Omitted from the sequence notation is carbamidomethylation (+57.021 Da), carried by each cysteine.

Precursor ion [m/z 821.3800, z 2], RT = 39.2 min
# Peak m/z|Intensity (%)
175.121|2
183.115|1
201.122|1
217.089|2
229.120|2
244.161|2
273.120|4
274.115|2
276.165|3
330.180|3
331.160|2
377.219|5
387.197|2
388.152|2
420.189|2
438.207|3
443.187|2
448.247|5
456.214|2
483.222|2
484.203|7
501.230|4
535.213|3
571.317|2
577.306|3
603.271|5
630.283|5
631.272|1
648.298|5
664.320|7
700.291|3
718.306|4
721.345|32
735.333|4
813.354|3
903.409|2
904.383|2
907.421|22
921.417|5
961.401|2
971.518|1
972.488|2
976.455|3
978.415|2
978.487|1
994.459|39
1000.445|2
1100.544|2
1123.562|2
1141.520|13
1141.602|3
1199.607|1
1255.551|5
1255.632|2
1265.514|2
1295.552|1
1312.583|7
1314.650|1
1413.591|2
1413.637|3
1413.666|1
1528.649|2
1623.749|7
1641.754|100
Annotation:
- y(1), 175.121
- y(2), 276.165
- y(3), 377.219
- y(4), 448.247
- y(6), 664.320
- y(7), 721.345
- y(8), 907.421
- y(9), 994.459
- y(10), 1141.520
- y(11), 1255.551
- y(12), 1312.583
- y(13), 1413.637
- y(14), 1528.649
- b(2), 229.120
- b(5), 501.230
- b(6), 648.298
- b(7), 735.333
- b(8), 921.417
- b(9), 978.415
- y(9)-18, 976.455
- y(12)-17, 1295.552
- b(5)-18, 483.222
- b(5)-17, 484.203
- b(6)-18, 630.283
- b(6)-17, 631.272
- b(7)-17, 718.306
- b(8)-18, 903.409
- b(8)-17, 904.383
- b(9)-17, 961.401
- a(2), 201.122
- precursor, 1641.754
- int(TGN), 273.120
- int(TGNF), 420.189
Shortlist:
1. LDTGNFSWGSEATTR 99%
Calculated mass: 1640.7431 Da
Share of listed intensity explained: 81%
Backbone bonds with an ion: 13 of 14
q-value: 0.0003

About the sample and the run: The study asks how abscisic acid signalling through protein phosphorylation changes during after-ripening, when barley seed dormancy is lost. Phosphoproteomes of embryos from barley grains were compared. Recorded for this sample: organism: Hordeum vulgare; material: seed embryo; extract: phosphopeptide enrichment (HAMMOC). The peptides result from digestion with trypsin. Measurements were performed with TripleTOF 5600 as the instrument.